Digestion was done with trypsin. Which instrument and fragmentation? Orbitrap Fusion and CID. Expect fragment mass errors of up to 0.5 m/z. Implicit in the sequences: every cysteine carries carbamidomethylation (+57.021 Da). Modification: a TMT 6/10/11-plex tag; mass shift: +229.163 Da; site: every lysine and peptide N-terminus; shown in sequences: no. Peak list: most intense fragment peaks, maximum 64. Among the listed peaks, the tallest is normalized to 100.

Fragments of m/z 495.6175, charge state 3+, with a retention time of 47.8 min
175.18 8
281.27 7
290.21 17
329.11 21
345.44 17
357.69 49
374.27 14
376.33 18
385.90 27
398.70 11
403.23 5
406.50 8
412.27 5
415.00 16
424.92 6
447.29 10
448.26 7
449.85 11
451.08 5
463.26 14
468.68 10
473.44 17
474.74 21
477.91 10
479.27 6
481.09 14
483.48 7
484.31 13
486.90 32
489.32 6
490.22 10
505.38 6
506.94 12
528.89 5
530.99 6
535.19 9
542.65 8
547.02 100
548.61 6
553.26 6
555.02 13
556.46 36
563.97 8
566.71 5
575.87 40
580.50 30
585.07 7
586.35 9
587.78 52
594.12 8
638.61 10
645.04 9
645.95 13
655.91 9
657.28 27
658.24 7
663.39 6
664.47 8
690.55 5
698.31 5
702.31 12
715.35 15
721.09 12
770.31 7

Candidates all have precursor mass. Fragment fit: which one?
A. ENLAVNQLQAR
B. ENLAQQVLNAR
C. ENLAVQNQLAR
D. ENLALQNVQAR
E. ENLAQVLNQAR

D.

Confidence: almost certain
Peak annotations:
mz,ion
175.18,y(1)
374.27,y(3)
385.90,b(5)^2
415.00,y(7)^2
449.85,b(6)^2
473.44,y(4) or b(2)
506.94,y(9)^2 or b(7)^2
556.46,b(8)^2
563.97,y(10)^2
586.35,b(3)
655.91,b(10)^2
657.28,b(4)
658.24,b(4)+i
715.35,y(6)